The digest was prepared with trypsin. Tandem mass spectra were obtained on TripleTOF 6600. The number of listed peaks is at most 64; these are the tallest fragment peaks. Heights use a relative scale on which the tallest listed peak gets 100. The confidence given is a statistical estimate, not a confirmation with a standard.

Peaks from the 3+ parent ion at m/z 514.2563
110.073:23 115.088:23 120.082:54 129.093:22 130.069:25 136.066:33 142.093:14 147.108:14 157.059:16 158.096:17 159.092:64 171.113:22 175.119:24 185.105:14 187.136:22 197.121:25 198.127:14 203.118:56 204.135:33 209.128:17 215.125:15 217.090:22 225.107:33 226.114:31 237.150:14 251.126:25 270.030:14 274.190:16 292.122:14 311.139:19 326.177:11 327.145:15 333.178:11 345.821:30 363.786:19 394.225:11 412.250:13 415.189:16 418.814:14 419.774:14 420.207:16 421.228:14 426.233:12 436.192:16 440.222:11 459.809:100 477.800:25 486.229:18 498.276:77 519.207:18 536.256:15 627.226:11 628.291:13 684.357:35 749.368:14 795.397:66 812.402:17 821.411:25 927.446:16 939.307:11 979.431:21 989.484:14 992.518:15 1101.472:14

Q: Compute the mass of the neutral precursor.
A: The neutral mass is 1539.747 Da, from (m/z − 1.00728) × 3.

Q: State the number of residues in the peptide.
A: Peptide length = 13 residues.

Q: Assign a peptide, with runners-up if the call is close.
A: TPQLSSDQWSHVR
Match confidence: secure
Runners-up: none in contention

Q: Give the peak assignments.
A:
  175.119 y1
  274.190 y2
  498.276 y4
  684.357 y5
  812.402 y6
  927.446 y7
  158.096 y1-17
  394.225 y3-17
  795.397 y6-17
  171.113 a2
  426.233 internal PQLS
  628.291 internal PQLSSD
  110.073 imm(H)
  159.092 imm(W)

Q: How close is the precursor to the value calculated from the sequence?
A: The calculated m/z comes out at 514.2549, for an error of +2.6 ppm.

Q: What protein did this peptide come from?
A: Bacterial lipocalin (Cgl0628, Q8NSP0), residues 173 to 185.

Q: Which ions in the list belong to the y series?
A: y1, y2, y4, y5, y6 and y7.

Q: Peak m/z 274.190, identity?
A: You are looking at y2 at m/z 274.190, which corresponds to the last 2 residues (VR), charge 1+.